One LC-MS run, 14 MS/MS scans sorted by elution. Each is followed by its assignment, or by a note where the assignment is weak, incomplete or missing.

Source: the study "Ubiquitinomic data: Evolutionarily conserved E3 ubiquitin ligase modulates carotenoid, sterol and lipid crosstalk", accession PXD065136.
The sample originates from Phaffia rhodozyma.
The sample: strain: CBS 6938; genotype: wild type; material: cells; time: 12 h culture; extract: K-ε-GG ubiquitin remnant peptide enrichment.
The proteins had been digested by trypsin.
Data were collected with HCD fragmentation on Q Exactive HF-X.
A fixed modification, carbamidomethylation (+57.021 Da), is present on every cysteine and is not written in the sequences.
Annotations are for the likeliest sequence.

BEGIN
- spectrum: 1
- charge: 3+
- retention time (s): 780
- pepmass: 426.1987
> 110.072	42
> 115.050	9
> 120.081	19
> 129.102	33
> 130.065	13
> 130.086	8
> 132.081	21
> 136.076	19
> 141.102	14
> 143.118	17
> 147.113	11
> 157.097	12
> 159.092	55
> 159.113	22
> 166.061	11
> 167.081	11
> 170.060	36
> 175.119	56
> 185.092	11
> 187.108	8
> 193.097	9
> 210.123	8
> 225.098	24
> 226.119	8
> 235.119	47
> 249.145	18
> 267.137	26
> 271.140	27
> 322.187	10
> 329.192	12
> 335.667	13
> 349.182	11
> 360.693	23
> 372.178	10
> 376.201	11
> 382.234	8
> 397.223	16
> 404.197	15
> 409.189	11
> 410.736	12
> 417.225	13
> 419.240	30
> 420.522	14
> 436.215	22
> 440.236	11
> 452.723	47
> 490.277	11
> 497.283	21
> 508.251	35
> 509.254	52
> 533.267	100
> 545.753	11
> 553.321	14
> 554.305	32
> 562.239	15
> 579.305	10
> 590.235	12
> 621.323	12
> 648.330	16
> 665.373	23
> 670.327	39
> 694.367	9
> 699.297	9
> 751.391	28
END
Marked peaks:
m/z 175.119: y1
m/z 349.182: y3
m/z 436.215: y4
m/z 533.267: y5
m/z 267.137: y5 2+
m/z 670.327: y6
m/z 335.667: y6 2+
m/z 404.197: y7 2+
m/z 452.723: y8 2+
m/z 545.753: y10 2+
m/z 420.522: precursor-NH3 3+
m/z 372.178: internal-PHH
m/z 110.072: immonium H
m/z 159.092: immonium W
ID: WADPHHPSSSR, probability 99%
Calculated mass: 1275.5745 Da
Measured neutral mass: 1275.574 Da

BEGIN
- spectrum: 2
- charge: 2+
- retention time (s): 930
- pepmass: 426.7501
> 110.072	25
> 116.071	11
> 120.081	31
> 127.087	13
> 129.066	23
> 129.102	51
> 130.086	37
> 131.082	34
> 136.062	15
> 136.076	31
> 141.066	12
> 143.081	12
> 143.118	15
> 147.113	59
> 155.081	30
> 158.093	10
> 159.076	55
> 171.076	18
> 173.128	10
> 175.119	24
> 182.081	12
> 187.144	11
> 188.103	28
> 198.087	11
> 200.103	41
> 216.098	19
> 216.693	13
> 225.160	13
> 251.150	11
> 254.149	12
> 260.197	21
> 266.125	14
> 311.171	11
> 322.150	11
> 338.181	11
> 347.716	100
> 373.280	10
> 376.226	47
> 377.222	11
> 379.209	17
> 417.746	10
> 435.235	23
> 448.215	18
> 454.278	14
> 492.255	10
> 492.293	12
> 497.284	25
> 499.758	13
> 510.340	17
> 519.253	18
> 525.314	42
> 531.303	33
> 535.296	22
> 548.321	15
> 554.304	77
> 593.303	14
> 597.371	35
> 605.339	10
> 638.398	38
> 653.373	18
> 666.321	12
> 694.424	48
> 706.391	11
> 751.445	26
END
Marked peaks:
m/z 147.113: y1
m/z 260.197: y2
m/z 373.280: y3
m/z 510.340: y4
m/z 597.371: y5
m/z 694.424: y6
m/z 347.716: y6 2+
m/z 751.445: y7
m/z 376.226: y7 2+
m/z 159.076: b2
m/z 593.303: b6
m/z 706.391: b7
m/z 129.102: y1-H2O
m/z 130.086: y1-NH3
m/z 141.066: b2-H2O
m/z 131.082: a2
m/z 417.746: precursor-H2O 2+
m/z 322.150: internal-PSH
m/z 338.181: internal-SHI
m/z 435.235: internal-PSHI
m/z 548.321: internal-PSHIL
m/z 110.072: immonium H
ID: TGPSHILK, probability 99%
Calculated mass: 851.4865 Da
Measured neutral mass: 851.486 Da

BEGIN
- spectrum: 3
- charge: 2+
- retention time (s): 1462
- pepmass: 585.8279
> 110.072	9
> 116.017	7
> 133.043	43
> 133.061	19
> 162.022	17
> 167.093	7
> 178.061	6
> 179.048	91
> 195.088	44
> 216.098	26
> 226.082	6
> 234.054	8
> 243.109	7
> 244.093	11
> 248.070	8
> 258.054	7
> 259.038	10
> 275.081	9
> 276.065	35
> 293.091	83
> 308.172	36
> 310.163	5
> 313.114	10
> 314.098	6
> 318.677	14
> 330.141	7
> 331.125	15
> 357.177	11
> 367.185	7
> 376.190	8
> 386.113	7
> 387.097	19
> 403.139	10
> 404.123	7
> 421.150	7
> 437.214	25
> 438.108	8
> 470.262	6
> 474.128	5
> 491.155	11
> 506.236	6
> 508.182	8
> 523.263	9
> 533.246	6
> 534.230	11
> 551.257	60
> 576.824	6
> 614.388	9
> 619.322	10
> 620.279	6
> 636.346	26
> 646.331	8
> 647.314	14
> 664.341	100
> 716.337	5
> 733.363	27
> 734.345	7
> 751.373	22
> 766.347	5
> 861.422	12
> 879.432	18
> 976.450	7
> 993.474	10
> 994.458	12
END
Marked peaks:
m/z 614.388: y6
m/z 576.824: precursor-H2O 2+
ID: QAAGTQPVLTGK, probability 60%
Measured neutral mass: 1169.641 Da

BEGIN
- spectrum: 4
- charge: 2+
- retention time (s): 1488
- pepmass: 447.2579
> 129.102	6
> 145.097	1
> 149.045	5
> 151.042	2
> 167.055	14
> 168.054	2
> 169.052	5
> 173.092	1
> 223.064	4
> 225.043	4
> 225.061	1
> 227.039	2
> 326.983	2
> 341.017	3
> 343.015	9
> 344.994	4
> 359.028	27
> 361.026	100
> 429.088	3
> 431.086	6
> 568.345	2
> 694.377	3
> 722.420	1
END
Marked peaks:
m/z 694.377: y6
m/z 129.102: y1-H2O
ID: AKFELASK, probability 60%
Measured neutral mass: 892.501 Da

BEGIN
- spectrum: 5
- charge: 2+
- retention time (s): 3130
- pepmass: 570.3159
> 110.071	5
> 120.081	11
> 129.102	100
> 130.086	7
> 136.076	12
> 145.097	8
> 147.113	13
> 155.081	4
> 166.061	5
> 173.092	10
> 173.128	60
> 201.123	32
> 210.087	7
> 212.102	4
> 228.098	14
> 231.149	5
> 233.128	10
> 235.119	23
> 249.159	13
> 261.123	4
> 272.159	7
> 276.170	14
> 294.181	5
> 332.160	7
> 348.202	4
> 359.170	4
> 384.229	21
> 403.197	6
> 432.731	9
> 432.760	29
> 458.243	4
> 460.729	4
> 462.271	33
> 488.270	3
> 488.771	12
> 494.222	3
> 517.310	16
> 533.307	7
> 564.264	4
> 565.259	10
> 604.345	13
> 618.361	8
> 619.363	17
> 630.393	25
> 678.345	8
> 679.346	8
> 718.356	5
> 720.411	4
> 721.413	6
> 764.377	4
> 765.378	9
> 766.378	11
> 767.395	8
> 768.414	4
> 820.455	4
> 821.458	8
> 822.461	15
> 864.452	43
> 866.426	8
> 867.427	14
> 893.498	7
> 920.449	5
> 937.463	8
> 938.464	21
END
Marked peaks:
m/z 147.113: y1
m/z 294.181: y2
m/z 462.271: y4
m/z 533.307: y5
m/z 604.345: y6
m/z 864.452: y8
m/z 432.731: y8 2+
m/z 276.170: b2
m/z 129.102: y1-H2O
m/z 130.086: y1-NH3
m/z 488.270: y9-NH3 2+
m/z 332.160: internal-PYA
m/z 403.197: internal-PYAA
m/z 120.081: immonium F
m/z 136.076: immonium Y
ID: FKPYAAPAFK, probability 99%
Calculated mass: 1138.6175 Da
Measured neutral mass: 1138.617 Da

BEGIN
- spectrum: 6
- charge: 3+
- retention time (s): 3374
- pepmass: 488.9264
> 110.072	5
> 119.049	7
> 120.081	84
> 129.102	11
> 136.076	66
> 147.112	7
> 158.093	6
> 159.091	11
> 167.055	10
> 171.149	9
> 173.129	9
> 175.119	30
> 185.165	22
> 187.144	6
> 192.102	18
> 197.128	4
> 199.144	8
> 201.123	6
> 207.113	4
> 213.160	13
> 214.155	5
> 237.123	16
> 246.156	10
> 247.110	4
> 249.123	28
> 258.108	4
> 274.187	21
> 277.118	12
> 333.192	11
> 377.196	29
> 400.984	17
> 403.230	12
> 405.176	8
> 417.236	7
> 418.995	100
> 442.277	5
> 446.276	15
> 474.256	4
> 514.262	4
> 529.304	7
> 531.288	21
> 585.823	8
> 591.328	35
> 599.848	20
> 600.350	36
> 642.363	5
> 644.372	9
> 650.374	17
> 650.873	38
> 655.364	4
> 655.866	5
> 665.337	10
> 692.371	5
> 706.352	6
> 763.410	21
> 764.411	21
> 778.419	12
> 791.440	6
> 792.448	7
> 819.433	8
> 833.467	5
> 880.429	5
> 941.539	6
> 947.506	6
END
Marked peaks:
m/z 175.119: y1
m/z 246.156: y2
m/z 377.196: y3
m/z 591.328: y5
m/z 833.467: y6
m/z 417.236: y6 2+
m/z 947.506: y7
m/z 474.256: y7 2+
m/z 277.118: b2
m/z 405.176: b3
m/z 158.093: y1-NH3
m/z 585.823: y9-H2O 2+
m/z 249.123: a2
m/z 120.081: immonium F
ID: FEQLNK(gg)TLMAR, probability 99%
Calculated mass: 1463.7555 Da
Measured neutral mass: 1463.757 Da
Looks chimeric with: YTTRPSLLQEVR [z=3] - y2 274.187, y3 403.230, y4 531.288, y5 644.372, b6 706.352, b7 819.433, y8 941.539

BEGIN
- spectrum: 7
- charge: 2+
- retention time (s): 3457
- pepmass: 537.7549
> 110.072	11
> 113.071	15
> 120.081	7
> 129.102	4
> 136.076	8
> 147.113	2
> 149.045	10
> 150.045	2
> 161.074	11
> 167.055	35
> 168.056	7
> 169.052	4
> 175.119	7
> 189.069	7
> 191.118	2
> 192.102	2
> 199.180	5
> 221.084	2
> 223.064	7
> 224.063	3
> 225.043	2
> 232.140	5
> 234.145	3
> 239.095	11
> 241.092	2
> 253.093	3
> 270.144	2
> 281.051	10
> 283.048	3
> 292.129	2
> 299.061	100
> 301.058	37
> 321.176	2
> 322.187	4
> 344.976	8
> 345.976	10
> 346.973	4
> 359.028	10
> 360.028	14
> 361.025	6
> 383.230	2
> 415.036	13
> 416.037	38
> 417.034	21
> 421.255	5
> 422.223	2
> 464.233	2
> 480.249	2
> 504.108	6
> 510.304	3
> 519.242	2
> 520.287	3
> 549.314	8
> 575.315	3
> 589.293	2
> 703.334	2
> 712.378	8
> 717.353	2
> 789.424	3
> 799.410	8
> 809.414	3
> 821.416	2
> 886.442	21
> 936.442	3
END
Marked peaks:
m/z 175.119: y1
m/z 322.187: y2
m/z 421.255: y3
m/z 549.314: y4
m/z 712.378: y5
m/z 799.410: y6
m/z 886.442: y7
m/z 189.069: b2
m/z 161.074: a2
m/z 120.081: immonium F
m/z 136.076: immonium Y
ID: GMSSYQVFR, probability 99%
Calculated mass: 1073.4964 Da
Measured neutral mass: 1073.495 Da

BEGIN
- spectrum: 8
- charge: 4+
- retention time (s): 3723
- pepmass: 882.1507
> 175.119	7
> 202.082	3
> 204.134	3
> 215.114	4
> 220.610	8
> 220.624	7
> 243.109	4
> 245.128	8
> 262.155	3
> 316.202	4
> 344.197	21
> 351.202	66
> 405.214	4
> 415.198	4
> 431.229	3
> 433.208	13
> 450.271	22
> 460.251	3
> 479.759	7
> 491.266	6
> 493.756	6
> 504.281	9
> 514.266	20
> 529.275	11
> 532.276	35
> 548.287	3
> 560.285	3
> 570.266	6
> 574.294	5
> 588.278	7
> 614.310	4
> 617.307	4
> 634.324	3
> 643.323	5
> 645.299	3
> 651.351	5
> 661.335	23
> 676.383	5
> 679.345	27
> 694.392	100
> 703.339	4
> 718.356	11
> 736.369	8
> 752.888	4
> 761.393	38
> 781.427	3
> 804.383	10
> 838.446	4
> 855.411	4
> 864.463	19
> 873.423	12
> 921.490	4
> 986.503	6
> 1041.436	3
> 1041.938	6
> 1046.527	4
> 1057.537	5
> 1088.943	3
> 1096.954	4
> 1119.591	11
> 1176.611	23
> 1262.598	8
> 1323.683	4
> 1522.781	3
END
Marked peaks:
m/z 175.119: y1
m/z 460.251: y4
m/z 574.294: y5
m/z 703.339: y6
m/z 804.383: y7
m/z 1046.527: y8
m/z 1262.598: y10
m/z 1041.436: y17 2+
m/z 202.082: b2
m/z 873.423: b8
m/z 986.503: b9
m/z 493.756: b9 2+
m/z 1057.537: b10
m/z 529.275: b10 2+
m/z 1096.954: y18-NH3 2+
m/z 855.411: b8-H2O
m/z 614.310: b12-H2O 2+
m/z 1041.938: y17 2+ isotope
ID: SNFRPPSSIASTAQNNDDETMSEK(gg)TENGLDR, probability 90%
Calculated mass: 3524.5710 Da
Measured neutral mass: 3524.574 Da

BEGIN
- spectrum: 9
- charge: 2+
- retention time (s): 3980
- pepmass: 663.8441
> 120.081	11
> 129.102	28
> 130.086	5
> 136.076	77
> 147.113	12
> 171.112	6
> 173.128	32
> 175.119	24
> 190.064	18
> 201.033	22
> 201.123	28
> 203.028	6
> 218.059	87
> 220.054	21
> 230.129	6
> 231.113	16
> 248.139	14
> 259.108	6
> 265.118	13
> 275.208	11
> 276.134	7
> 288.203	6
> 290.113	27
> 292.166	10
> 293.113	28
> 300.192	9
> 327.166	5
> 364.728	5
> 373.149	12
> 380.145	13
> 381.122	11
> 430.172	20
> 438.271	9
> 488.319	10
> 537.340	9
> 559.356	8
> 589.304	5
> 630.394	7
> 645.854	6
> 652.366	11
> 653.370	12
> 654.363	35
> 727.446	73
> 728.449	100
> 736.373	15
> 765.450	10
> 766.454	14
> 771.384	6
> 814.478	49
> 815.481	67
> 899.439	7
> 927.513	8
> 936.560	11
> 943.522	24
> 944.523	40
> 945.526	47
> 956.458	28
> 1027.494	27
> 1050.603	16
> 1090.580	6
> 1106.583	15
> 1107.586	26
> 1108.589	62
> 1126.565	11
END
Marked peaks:
m/z 175.119: y1
m/z 589.304: y5
m/z 736.373: y6
m/z 899.439: y7
m/z 956.458: y8
m/z 1027.494: y9
m/z 1126.565: y10
m/z 201.123: b2
m/z 300.192: b3
m/z 173.128: a2
m/z 120.081: immonium F
m/z 136.076: immonium Y
ID: SIVAGYFQNTAR, probability 99%
Calculated mass: 1325.6728 Da
Measured neutral mass: 1325.674 Da
Looks chimeric with: GCYESPAASILR [z=2] - b2 218.059, y2 288.203, b3 381.122, y4 488.319, y5 559.356, y6 630.394, y7 727.446, y8 814.478, y9 943.522, y10 1106.583

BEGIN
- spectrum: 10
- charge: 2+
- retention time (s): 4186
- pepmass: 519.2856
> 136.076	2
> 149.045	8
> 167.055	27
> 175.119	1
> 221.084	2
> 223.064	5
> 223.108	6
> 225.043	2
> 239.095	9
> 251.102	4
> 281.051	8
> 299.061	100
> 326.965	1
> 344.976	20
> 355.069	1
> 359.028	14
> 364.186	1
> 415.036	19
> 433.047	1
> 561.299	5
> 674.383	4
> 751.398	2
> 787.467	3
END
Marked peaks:
m/z 175.119: y1
m/z 561.299: y5
m/z 674.383: y6
m/z 787.467: y7
m/z 251.102: b2
m/z 364.186: b3
m/z 223.108: a2
m/z 136.076: immonium Y
ID: SYLITIGDR, probability 90%
Calculated mass: 1036.5553 Da
Measured neutral mass: 1036.557 Da

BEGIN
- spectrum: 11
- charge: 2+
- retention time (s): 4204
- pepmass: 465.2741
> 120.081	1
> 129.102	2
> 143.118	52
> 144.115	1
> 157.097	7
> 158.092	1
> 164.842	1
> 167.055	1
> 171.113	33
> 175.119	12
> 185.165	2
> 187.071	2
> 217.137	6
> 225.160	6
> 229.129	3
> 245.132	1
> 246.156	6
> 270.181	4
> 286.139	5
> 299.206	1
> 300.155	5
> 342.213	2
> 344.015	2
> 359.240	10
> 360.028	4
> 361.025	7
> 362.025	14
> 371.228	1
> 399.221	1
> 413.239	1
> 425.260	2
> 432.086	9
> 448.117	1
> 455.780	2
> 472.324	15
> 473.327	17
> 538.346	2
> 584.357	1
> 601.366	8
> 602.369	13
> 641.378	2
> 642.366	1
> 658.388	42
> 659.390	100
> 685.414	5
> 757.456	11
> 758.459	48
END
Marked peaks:
m/z 175.119: y1
m/z 425.260: y3
m/z 538.346: y4
m/z 685.414: y5
m/z 245.132: b2
m/z 158.092: y1-NH3
m/z 217.137: a2
m/z 120.081: immonium F
ID: MIFLLHR, probability 90%
Calculated mass: 928.5317 Da
Measured neutral mass: 928.534 Da
Looks chimeric with: GLVGEIIAR [z=2] - b2 171.113, y2 246.156, b3 270.181, y3 359.240, y4 472.324, y5 601.366, y6 658.388, y7 757.456

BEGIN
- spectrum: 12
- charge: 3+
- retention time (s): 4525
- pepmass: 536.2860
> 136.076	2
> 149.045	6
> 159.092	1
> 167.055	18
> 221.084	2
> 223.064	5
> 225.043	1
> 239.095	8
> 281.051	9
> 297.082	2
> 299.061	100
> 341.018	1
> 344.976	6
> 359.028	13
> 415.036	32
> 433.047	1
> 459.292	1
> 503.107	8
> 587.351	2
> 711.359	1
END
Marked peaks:
m/z 459.292: y4
m/z 587.351: y6
m/z 711.359: b6-H2O
m/z 136.076: immonium Y
m/z 159.092: immonium W
ID: WMNLALYQGAPSKK, probability 60%
Measured neutral mass: 1605.836 Da

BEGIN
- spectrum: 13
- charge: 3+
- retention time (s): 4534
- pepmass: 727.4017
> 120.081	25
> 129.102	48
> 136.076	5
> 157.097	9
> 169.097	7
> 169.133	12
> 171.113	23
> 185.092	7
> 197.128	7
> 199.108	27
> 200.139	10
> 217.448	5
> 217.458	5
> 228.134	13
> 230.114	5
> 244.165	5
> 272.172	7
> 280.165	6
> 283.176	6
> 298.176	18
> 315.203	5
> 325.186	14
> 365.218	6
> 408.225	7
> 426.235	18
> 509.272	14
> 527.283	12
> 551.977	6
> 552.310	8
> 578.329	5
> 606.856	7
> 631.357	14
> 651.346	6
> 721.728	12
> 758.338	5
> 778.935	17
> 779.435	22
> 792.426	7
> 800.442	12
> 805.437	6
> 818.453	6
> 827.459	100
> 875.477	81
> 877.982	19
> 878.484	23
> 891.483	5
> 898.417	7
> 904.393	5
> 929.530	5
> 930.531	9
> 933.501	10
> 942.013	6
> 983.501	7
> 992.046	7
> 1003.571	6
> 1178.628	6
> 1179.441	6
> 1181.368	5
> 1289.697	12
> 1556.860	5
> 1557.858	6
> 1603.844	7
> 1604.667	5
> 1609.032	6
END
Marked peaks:
m/z 272.172: y2
m/z 631.357: y5
m/z 875.477: y7
m/z 1003.571: y8
m/z 1289.697: y12
m/z 1556.860: y15
m/z 778.935: y15 2+
m/z 827.459: y16 2+
m/z 877.982: y17 2+
m/z 942.013: y18 2+
m/z 199.108: b2
m/z 298.176: b3
m/z 426.235: b4
m/z 527.283: b5
m/z 792.426: b8
m/z 818.453: y16-H2O 2+
m/z 933.501: y18-NH3 2+
m/z 280.165: b3-H2O
m/z 408.225: b4-H2O
m/z 509.272: b5-H2O
m/z 171.113: a2
m/z 721.728: precursor-NH3 3+
m/z 169.097: internal-PA
m/z 169.133: internal-PV-CO
m/z 197.128: internal-PV
m/z 200.139: internal-AK
m/z 228.134: internal-VQ
m/z 230.114: internal-QT
m/z 325.186: internal-PVQ
m/z 365.218: internal-PPAV
m/z 120.081: immonium F
m/z 136.076: immonium Y
m/z 779.435: y15 2+ isotope
m/z 878.484: y17 2+ isotope
m/z 1557.858: y15 isotope
ID: TPVQTPPAVSGAAKPFPYVPR, probability 99%
Calculated mass: 2179.1790 Da
Measured neutral mass: 2179.183 Da

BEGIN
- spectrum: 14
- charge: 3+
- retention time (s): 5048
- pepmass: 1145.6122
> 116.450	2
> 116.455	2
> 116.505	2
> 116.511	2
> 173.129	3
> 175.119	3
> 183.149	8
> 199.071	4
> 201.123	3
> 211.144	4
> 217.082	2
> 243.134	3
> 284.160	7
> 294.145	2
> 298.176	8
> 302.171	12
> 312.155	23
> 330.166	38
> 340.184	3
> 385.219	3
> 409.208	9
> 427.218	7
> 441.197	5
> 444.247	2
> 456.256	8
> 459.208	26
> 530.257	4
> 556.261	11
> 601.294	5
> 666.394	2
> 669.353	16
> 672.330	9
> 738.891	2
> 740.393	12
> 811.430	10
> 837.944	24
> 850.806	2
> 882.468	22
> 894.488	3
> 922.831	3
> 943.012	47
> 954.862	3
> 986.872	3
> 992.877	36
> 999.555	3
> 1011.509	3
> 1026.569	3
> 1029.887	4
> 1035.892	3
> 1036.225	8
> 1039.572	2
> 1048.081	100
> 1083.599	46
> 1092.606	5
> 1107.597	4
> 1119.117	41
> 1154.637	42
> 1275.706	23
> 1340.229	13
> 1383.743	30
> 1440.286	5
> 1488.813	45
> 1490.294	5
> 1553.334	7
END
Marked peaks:
m/z 175.119: y1
m/z 738.891: y13 2+
m/z 837.944: y15 2+
m/z 894.488: y16 2+
m/z 943.012: y17 2+
m/z 999.555: y18 2+
m/z 1048.081: y19 2+
m/z 1083.599: y20 2+
m/z 1119.117: y21 2+
m/z 1154.637: y22 2+
m/z 1275.706: y23 2+
m/z 1340.229: y24 2+
m/z 1383.743: y25 2+
m/z 1440.286: y26 2+
m/z 1488.813: y27 2+
m/z 1553.334: y28 2+
m/z 1035.892: y28 3+
m/z 217.082: b2
m/z 330.166: b3
m/z 459.208: b4
m/z 556.261: b5
m/z 1039.572: y19-NH3 2+
m/z 199.071: b2-H2O
m/z 312.155: b3-H2O
m/z 441.197: b4-H2O
m/z 302.171: a3
m/z 173.129: internal-SI-CO
m/z 183.149: internal-PI-CO
m/z 201.123: internal-SI
m/z 211.144: internal-PI
m/z 243.134: internal-IE
m/z 298.176: internal-PIS
m/z 340.184: internal-IEP
m/z 385.219: internal-K(gg)AA
m/z 427.218: internal-SIEP
m/z 456.256: internal-K(gg)AAA
m/z 530.257: internal-SEK(gg)A
m/z 669.353: internal-PISEK(gg)
m/z 740.393: internal-PISEK(gg)A
m/z 1036.225: y28 3+ isotope
ID: (ac)-SSIEPISEK(gg)AAAPIPLPTSSRPTPTTYTPLR, probability 99%
Calculated mass: 3433.8093 Da
Measured neutral mass: 3433.815 Da